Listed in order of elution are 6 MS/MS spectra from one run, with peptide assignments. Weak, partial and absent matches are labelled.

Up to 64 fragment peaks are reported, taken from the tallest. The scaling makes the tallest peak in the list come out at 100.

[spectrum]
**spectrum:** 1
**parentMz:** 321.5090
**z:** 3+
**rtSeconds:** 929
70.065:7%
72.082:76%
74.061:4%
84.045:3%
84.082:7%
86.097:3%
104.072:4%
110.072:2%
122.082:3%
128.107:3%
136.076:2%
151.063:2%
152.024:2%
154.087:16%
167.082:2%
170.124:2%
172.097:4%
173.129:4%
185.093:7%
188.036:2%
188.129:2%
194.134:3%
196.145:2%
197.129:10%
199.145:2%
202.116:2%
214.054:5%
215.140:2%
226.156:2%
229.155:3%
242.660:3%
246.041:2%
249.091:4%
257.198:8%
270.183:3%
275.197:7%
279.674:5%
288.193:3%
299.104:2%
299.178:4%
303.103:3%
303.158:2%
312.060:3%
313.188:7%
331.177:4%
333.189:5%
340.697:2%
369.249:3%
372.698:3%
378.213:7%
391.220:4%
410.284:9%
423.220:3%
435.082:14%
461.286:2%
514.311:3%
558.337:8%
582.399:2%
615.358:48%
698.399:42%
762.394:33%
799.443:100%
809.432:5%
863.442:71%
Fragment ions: 333.189 (y3), 461.286 (y4), 558.337 (y5), 279.674 (y5^2+), 615.358 (y6), 762.394 (y7), 863.442 (y8), 299.178 (y6-18^2+), 698.399 (y7-64), 372.698 (y7-18^2+), 799.443 (y8-64), 423.220 (y8-18^2+), 173.129 (a2), 226.156 (internal-PK), 249.091 (internal-TM[Oxidation]), 70.065 (Imm-P), 72.082 (Imm-V), 74.061 (Imm-T), 84.082 (Imm-K-17)
Top hit: VTM[Oxidation]GPKGRT
Est. probability: 95%

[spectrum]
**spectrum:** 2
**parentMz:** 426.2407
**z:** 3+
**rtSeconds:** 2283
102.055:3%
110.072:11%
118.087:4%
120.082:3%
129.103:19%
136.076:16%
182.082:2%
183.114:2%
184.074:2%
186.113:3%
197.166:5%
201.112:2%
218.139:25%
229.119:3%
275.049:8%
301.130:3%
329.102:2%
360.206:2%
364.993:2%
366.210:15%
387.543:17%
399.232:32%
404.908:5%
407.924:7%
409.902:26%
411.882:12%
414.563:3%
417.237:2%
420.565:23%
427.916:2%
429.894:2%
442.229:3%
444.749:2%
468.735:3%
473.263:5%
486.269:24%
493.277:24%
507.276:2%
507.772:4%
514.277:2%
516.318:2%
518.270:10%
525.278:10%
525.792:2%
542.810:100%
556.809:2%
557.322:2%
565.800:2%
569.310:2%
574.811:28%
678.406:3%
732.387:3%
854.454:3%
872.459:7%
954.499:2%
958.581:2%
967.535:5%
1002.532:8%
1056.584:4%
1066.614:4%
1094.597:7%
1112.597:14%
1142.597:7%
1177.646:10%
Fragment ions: 118.087 (y1), 360.206 (y3), 516.318 (y4), 732.387 (y6), 444.749 (y7^2+), 518.270 (y8^2+), 574.811 (y9^2+), 229.119 (y2-18), 486.269 (y8-64^2+), 542.810 (y9-64^2+), 565.800 (y9-18^2+), 186.113 (b3-18^2+), 507.276 (b8-17^2+), 1142.597 (b9-17), 404.908 (parent-64^3+), 420.565 (parent-17^3+), 102.055 (Imm-E)
Top hit: KLM[Oxidation]RTDRLEV
Est. probability: 99%

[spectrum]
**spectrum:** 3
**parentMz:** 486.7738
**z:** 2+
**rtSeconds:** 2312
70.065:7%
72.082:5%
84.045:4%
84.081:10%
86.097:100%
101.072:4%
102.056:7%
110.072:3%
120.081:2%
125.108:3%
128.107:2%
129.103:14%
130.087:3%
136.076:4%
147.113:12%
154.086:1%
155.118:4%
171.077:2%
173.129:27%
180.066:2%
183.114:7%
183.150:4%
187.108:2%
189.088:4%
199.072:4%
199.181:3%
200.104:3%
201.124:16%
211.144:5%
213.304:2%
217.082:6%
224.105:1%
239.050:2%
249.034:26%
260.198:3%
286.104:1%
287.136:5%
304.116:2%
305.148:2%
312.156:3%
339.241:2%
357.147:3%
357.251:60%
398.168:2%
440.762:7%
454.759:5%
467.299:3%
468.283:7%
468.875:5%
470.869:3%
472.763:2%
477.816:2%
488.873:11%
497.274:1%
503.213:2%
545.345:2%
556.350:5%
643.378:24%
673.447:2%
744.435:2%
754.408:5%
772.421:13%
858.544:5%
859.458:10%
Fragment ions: 147.113 (y1), 260.198 (y2), 357.251 (y3), 556.350 (y5), 643.378 (y6), 772.421 (y7), 859.458 (y8), 201.124 (b2), 129.103 (y1-18), 130.087 (y1-17), 339.241 (y3-18), 467.299 (y4-18), 468.283 (y4-17), 754.408 (y7-18), 183.114 (b2-18), 312.156 (b3-18), 173.129 (a2), 183.150 (internal-PL-28), 189.088 (internal-SE-28), 199.072 (internal-SE-18), 200.104 (internal-AQ), 211.144 (internal-PL), 217.082 (internal-SE), 286.104 (internal-SES-18), 287.136 (internal-SAQ), 304.116 (internal-SES), 70.065 (Imm-P), 84.045 (Imm-E-18), 84.081 (Imm-K-17), 86.097 (Imm-L/I), 101.072 (Imm-Q), 102.056 (Imm-E)
Top hit: LSESAQPLK
Est. probability: 99%

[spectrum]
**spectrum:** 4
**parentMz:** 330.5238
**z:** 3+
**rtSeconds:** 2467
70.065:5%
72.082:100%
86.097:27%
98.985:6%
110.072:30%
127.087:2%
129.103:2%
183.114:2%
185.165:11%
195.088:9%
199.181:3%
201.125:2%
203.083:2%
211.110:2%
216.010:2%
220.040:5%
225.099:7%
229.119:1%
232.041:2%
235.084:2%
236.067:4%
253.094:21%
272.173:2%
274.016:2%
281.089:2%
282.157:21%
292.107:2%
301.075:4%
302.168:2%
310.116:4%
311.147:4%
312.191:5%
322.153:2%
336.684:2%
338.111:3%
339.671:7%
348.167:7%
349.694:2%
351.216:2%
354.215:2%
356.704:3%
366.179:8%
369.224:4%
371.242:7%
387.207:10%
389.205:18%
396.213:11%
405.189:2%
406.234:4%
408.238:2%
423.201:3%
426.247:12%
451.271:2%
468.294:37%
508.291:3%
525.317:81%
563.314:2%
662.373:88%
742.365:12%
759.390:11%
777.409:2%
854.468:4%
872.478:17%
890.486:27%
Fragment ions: 563.314 (y5), 282.157 (y5^2+), 662.373 (y6), 777.409 (y7), 389.205 (y7^2+), 872.478 (b8), 201.125 (y2-18), 759.390 (y7-18), 854.468 (b8-18), 185.165 (a2), 72.082 (Imm-V), 86.097 (Imm-L/I)
Top hit: LVDVSEKTV
Est. probability: 25%
Runners-up: VGGPPGGPPVR 20%
More than one peptide fits the precursor and some of the fragments.

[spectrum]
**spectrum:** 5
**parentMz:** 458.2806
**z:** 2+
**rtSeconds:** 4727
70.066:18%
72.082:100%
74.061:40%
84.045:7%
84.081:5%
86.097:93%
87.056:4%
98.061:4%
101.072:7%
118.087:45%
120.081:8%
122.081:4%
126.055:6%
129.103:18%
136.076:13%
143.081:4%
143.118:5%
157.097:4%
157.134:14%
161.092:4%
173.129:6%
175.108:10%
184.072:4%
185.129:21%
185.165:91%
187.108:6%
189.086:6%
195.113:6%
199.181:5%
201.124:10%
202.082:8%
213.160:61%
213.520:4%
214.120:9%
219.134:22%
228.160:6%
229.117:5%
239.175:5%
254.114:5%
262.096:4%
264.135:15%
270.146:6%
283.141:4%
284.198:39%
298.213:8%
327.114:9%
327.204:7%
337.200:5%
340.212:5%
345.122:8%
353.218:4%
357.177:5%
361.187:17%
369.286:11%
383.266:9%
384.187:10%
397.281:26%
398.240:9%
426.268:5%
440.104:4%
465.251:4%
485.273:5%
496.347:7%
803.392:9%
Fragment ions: 118.087 (y1), 219.134 (y2), 213.160 (b2), 284.198 (b3), 397.281 (b4), 496.347 (b5), 201.124 (y2-18), 185.165 (a2), 369.286 (a4), 157.134 (internal-LA-28), 161.092 (internal-ST-28), 184.072 (internal-NS-18), 185.129 (internal-LA), 189.086 (internal-ST), 202.082 (internal-NS), 214.120 (internal-VN), 298.213 (internal-LAL), 327.204 (internal-LVN), 398.240 (internal-ALVN), 72.082 (Imm-V), 74.061 (Imm-T), 86.097 (Imm-L/I), 87.056 (Imm-N)
Top hit: VLALVNSTV
Est. probability: 90%

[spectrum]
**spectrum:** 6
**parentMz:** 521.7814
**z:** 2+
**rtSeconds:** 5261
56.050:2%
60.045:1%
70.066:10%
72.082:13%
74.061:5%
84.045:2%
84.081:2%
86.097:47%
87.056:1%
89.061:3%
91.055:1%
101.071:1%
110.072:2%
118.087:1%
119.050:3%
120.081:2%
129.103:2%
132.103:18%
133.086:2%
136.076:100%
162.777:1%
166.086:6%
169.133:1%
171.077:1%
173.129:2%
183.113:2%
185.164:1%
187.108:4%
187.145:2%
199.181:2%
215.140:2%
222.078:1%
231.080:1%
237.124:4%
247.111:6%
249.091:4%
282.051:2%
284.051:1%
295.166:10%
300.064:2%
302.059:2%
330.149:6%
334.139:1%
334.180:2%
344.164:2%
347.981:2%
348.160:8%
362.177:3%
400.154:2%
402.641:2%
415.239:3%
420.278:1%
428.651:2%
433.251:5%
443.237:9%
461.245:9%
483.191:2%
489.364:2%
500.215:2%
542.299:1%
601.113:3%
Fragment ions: 132.103 (y1), 295.166 (y2), 247.111 (b2), 348.160 (b3), 461.245 (b4), 183.113 (b2-64), 330.149 (b3-18), 443.237 (b4-18), 542.299 (b5-18), 433.251 (a4), 187.108 (internal-VS), 187.145 (internal-TL-28), 215.140 (internal-TL), 231.080 (internal-M[Oxidation]T-18), 249.091 (internal-M[Oxidation]T), 344.164 (internal-M[Oxidation]TL-18), 362.177 (internal-M[Oxidation]TL), 60.045 (Imm-S), 72.082 (Imm-V), 74.061 (Imm-T), 86.097 (Imm-L/I), 136.076 (Imm-Y)
Top hit: VM[Oxidation]TLVSTYL
Est. probability: 70%

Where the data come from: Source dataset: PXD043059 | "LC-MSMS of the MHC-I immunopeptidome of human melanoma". Sample source (organism): Homo sapiens. These are peptides measured without any protease digest. The data come from orbitrap.